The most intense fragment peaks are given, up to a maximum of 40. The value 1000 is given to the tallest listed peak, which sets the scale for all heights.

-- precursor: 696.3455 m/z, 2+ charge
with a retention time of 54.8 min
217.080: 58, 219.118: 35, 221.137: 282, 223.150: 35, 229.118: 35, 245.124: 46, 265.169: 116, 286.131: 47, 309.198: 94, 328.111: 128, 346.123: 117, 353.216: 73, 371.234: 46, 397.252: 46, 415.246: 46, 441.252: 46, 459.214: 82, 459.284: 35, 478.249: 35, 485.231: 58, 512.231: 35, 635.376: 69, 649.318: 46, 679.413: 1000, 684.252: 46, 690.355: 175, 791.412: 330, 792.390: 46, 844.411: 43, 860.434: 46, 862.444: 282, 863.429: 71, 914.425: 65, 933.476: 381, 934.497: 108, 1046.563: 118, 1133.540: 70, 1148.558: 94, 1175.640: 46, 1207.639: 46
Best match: DTELAATMVEVGR (prob. 99%)
Molecular formula: C57H98N16O22S | Explained intensity: 39% | Cleavages seen: 6 of 12 | Neutral mass: 1390.676 Da
Fragment ions: 690.36 [y6+] | 791.41 [y7+] | 862.44 [y8+] | 933.48 [y9+] | 1046.56 [y10+] | 217.08 [b2+] | 346.12 [b3+] | 459.21 [b4+] | 328.11 [b3-H2O+] | 512.23 [b5-H2O+] | 914.43 [b9-H2O+]

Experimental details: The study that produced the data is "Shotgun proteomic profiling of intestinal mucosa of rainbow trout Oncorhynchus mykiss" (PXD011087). The sample material stems from Oncorhynchus mykiss. Conditions of this sample: material: posterior intestinal mucosa; treatment: Yersinia ruckeri biotype 2 (A7959-11) bath exposure; time: 3 days post exposure; extract: FASP tryptic digest. Cleaved with trypsin. Data were collected on TripleTOF 5600.